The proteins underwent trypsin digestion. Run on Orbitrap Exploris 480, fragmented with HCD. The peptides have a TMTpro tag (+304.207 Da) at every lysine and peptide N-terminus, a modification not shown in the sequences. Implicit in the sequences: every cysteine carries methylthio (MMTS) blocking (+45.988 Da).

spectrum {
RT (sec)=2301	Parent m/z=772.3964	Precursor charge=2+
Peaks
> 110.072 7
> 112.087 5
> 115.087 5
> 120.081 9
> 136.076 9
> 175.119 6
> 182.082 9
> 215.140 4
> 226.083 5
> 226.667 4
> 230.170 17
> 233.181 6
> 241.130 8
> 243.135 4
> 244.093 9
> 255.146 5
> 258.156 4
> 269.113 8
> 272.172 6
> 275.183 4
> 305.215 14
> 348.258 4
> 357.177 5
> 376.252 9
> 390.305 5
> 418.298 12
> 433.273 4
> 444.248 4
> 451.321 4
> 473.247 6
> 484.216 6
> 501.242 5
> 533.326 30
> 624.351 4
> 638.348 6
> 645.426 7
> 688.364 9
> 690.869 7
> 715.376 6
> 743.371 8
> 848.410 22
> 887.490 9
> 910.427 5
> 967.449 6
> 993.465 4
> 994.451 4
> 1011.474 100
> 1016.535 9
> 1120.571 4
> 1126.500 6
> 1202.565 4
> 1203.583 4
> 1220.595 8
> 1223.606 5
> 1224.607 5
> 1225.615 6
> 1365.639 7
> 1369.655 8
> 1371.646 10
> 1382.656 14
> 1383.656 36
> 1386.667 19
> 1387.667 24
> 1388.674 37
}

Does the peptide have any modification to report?
No, none to report.

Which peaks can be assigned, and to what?
y1 +Y at 182.082, y2 +S at 269.113, y7 at 910.427, y8 +T at 1011.474, y9 +D at 1126.500, b1 +I at 418.298, b2 +D at 533.326, b8^2 at 638.348, y8-H2O at 993.465, y8-NH3 at 994.451, b5-NH3 at 887.490, b5-NH3^2 at 444.248, b6-NH3 at 1016.535, a1 at 390.305, internal-NEL at 357.177, internal-TRNE at 501.242, immonium R-NH3 at 112.087, immonium Y at 136.076, whole tag at 305.215

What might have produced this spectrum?
1) IDTRNELESY | 98%